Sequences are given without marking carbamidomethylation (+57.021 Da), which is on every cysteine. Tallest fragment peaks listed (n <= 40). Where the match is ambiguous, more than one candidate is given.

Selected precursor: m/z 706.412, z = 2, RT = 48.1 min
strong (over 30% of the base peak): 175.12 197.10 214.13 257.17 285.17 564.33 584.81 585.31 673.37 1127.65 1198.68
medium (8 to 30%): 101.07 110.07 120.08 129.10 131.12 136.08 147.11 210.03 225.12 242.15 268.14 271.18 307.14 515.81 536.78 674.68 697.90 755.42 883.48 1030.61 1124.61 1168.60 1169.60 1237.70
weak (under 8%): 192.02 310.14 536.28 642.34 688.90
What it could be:
- GRAPPYLQLQLR | firm, 99%
Elemental formula: C64H106N20O16
Calculated mass: 1410.8096 Da
Share of listed intensity explained: 59%
Bonds covered: 8 of 11
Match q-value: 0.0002
Protein match: Laminin subunit alpha 5 (LAMA5, A0ABI7WF80)
Organism: Felis catus
Precursor neutral mass: 1410.809 Da
Residues whose order the peaks leave open: G1-R2, P5-Y6, L9-Q10
Identified fragments: y1 = 175.12; y8 = 1030.61; y8^2+ = 515.81; y9 = 1127.65; y9^2+ = 564.33; y10 = 1198.68; b2 = 214.13; b3 = 285.17; b6 = 642.34; b7 = 755.42; b8 = 883.48; b10 = 1124.61; b11 = 1237.70; y2-17 = 271.18; b2-17 = 197.10; b3-17 = 268.14; a3 = 257.17; prec-17^2+ = 697.90; internal-LQ = 242.15; immonium Q = 101.07; immonium Y = 136.08

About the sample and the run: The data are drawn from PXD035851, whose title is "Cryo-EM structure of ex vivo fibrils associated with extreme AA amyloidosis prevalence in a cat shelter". Species sampled: Felis catus. Recorded for this sample: strain: domestic short hair; material: kidney; health: AA amyloidosis with renal failure; setting: animal shelter. The digesting enzyme was trypsin. Acquired on Q Exactive with HCD.